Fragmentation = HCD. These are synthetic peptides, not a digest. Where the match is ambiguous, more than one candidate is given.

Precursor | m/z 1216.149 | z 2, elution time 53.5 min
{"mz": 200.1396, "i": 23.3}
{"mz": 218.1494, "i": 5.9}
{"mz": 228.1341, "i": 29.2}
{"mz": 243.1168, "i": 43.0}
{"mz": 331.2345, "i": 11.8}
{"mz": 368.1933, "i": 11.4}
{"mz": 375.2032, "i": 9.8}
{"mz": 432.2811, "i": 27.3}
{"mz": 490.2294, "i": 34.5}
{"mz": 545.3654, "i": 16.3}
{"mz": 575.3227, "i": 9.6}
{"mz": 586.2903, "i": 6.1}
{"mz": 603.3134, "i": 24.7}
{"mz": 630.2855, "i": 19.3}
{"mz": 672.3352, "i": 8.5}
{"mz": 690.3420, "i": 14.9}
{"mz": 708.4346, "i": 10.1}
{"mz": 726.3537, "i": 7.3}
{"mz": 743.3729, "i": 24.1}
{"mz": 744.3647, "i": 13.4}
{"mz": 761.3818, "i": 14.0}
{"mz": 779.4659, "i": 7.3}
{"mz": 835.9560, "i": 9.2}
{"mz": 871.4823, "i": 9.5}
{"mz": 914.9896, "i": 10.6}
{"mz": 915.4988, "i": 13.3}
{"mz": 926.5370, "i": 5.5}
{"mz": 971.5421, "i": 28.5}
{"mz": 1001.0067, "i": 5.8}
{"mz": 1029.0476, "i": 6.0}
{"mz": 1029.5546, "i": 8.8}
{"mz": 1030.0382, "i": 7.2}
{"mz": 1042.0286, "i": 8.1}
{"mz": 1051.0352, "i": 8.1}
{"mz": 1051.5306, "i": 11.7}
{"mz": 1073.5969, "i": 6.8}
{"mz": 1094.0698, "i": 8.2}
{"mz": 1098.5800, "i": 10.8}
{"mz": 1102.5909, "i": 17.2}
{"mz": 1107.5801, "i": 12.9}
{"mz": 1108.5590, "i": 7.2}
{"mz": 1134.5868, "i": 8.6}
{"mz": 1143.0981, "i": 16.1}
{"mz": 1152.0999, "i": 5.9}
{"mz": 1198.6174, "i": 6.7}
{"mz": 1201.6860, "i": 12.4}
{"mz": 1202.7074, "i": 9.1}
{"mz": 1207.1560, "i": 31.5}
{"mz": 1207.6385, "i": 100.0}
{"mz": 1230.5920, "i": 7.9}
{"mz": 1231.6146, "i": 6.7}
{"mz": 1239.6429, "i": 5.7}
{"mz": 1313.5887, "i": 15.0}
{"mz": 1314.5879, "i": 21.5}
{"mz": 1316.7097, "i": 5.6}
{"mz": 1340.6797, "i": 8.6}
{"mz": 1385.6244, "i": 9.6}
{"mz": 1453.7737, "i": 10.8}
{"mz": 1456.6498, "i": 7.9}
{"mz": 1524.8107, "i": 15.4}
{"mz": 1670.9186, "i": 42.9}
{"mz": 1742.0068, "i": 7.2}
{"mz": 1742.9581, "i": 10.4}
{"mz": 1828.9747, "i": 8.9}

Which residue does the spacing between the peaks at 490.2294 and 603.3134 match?
Here the gap is 113.0840, a match for leucine or isoleucine (L/I) with its residue mass of 113.0841.

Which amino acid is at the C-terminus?
K, that is, lysine.

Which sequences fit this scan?
NIFDLSAPEKDKFFAYLTLAK
Match probability: 99%
Next best: n/a

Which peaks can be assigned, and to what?
200.1396 is a2, 218.1494 is y2, 228.1341 is b2, 331.2345 is y3, 375.2032 is b3, 432.2811 is y4, 490.2294 is b4, 545.3654 is y5, 575.3227 is a5, 586.2903 is b5-NH3, 603.3134 is b5, 672.3352 is b6-H2O, 690.3420 is b6, 708.4346 is y6, 743.3729 is b7-H2O, 744.3647 is b7-NH3, 761.3818 is b7, 779.4659 is y7, 835.9560 is y14++, 871.4823 is y15++, 914.9896 is y16++, 915.4988 is y16++ isotope, 926.5370 is y8, 971.5421 is y17++, 1029.0476 is y18++, 1029.5546 is y18++ isotope, 1042.0286 is b18-H2O++, 1051.0352 is b18++, 1051.5306 is b18++ isotope, 1073.5969 is y9, 1094.0698 is y19-NH3++, 1098.5800 is b19-H2O++, 1102.5909 is y19++, 1107.5801 is b19++, 1134.5868 is b20-NH3++, 1143.0981 is b20++, 1201.6860 is y10, 1207.1560 is p-H2O++, 1207.6385 is p-NH3++, 1230.5920 is b11, 1316.7097 is y11, 1340.6797 is b12-H2O, 1670.9186 is y14, 1828.9747 is y16

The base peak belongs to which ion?
m/z 1207.6385 corresponds to p-NH3++, i.e. the whole peptide after loss of ammonia.

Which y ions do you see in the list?
y2, y3, y4, y5, y6, y7, y8, y9, y10, y11, y14, y15, y16, y17, y18 and y19.

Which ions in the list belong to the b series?
b2, b3, b4, b5, b6, b7, b11, b18, b19 and b20.